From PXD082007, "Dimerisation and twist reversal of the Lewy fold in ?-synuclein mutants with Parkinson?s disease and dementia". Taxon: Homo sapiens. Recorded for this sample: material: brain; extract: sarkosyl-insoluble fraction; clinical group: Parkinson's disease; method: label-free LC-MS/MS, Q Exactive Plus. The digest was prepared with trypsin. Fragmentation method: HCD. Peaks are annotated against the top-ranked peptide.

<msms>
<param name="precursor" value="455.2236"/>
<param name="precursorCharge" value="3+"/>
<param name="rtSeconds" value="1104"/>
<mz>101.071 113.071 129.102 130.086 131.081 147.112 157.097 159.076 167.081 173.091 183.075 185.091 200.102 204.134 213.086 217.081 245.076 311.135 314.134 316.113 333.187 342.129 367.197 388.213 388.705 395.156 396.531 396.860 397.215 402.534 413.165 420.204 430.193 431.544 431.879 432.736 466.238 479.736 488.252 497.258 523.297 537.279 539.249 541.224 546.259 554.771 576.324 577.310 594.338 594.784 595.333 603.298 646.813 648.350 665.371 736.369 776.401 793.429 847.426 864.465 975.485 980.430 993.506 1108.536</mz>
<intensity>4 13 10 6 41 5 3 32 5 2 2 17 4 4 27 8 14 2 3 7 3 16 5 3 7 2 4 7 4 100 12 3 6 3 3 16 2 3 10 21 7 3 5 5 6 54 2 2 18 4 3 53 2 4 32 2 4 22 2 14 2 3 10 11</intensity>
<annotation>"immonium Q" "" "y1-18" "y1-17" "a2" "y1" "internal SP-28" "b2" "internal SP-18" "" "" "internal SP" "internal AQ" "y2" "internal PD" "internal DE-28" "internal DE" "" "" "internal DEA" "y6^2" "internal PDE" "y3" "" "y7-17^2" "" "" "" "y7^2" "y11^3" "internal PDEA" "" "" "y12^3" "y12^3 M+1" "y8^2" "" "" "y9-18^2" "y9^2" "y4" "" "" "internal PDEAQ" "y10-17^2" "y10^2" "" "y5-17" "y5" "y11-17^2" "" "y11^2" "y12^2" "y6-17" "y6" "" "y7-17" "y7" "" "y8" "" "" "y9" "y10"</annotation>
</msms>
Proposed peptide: ASPDEAQAARYGK
Posterior probability: 0.99
Modified residues: none
Chemical formula: C57H90N18O21
Monoisotopic mass: 1362.6528 Da
Precursor mass error: -2.8 ppm
Matched intensity: 89%
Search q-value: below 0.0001
Measured neutral mass: 1362.649 Da
Order not shown by the fragments: none